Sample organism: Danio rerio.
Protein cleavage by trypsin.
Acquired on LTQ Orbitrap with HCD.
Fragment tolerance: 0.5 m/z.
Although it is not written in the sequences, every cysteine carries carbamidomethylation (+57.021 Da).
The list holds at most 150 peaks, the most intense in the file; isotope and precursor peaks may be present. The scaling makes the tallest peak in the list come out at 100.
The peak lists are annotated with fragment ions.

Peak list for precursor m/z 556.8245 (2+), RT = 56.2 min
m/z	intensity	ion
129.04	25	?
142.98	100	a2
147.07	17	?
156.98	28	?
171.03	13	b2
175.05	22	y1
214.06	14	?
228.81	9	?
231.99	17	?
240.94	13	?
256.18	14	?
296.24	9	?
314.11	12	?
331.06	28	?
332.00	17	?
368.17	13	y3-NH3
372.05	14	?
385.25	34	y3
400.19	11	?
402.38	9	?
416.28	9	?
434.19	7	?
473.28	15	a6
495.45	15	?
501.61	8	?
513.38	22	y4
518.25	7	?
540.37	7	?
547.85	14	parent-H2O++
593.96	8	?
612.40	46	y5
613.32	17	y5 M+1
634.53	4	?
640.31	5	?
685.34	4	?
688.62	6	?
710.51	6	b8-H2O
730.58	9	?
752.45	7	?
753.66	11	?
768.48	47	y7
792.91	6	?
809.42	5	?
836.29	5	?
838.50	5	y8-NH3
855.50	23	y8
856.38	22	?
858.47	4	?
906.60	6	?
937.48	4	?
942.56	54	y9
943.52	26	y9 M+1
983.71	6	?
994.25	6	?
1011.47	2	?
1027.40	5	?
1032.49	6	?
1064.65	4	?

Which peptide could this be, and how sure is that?
GISSGVVQPLR [0.99]

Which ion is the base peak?
The ion a2 accounts for m/z 142.98: the first 2 residues (GI), charge 1+, minus CO.

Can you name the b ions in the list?
b2.